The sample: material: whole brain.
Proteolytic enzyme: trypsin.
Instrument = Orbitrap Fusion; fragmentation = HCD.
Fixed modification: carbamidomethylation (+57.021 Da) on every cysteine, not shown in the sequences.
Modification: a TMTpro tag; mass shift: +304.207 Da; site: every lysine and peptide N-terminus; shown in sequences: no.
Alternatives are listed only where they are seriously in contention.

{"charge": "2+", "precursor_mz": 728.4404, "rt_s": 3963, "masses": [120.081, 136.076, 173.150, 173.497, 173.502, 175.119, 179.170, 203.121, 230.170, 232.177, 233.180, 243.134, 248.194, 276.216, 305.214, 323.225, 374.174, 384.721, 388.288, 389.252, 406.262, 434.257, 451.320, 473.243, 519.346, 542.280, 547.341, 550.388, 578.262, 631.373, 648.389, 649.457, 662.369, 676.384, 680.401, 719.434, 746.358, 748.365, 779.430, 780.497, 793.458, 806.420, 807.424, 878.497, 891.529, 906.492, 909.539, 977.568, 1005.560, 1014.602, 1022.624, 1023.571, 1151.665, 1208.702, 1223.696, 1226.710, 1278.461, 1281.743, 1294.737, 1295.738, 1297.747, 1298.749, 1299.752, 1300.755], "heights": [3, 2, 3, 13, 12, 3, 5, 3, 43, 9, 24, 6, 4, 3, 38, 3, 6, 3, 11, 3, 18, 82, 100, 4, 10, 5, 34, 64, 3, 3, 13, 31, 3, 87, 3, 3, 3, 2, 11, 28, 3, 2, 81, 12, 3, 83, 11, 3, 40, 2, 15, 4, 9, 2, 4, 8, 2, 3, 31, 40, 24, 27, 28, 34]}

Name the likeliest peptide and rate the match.
ELEMVVK
Est. probability: 99%
Competing matches: nothing close

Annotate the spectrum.
243.134 int(LE); 305.214 whole tag; 374.174 int(LEM); 406.262 a_1; 434.257 b_1; 451.320 y_1; 473.243 int(LEMV); 519.346 a_2; 547.341 b_2; 550.388 y_2; 648.389 a_3; 649.457 y_3; 676.384 b_3; 719.434 p-18^2; 779.430 a_4; 780.497 y_4; 807.424 b_4; 878.497 a_5; 891.529 y_5-18; 906.492 b_5; 909.539 y_5; 977.568 a_6; 1005.560 b_6; 1022.624 y_6

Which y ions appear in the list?
y1, y2, y3, y4, y5 and y6.

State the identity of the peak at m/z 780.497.
Ion y_4 is the peak at m/z 780.497: the last 4 residues (MVVK), charge 1+.

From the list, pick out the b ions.
b1, b2, b3, b4, b5 and b6.

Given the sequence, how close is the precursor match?
Compared with the calculated m/z (728.4405), the error amounts to -0.1 ppm.